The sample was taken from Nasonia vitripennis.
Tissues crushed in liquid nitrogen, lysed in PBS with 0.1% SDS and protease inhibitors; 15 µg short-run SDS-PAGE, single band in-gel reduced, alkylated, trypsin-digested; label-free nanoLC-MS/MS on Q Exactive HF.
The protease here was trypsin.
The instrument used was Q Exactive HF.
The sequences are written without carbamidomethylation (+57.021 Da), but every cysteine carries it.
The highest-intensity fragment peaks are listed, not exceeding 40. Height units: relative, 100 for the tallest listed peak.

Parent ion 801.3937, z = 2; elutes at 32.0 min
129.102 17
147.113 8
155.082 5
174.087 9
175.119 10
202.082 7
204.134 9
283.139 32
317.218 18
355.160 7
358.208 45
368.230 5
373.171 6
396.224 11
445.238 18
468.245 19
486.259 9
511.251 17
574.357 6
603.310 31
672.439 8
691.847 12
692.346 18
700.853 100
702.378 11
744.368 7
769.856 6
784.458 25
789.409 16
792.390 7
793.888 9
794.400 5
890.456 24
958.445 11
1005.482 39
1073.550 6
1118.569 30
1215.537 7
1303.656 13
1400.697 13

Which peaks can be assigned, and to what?
147.113,y1
204.134,y2
358.208,y4
445.238,y5
603.310,y7
702.378,y8
789.409,y9
890.456,y10
1005.482,y11
1118.569,y12
1303.656,y14
1400.697,y15
700.853,y15^2
744.368,y16^2
202.082,b2
129.102,y1-H2O
691.847,y15-H2O^2
692.346,y15-NH3^2
174.087,a2
792.390,parent-H2O^2
155.082,internal PG
283.139,internal PGQ
396.224,internal PGQL
511.251,internal PGQLD

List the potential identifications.
- NSPGQLDTSVGTSPGGK - 0.99

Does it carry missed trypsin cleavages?
Missed cleavages: none.

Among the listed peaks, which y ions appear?
y1, y2, y4, y5, y7, y8, y9, y10, y11, y12, y14, y15 and y16.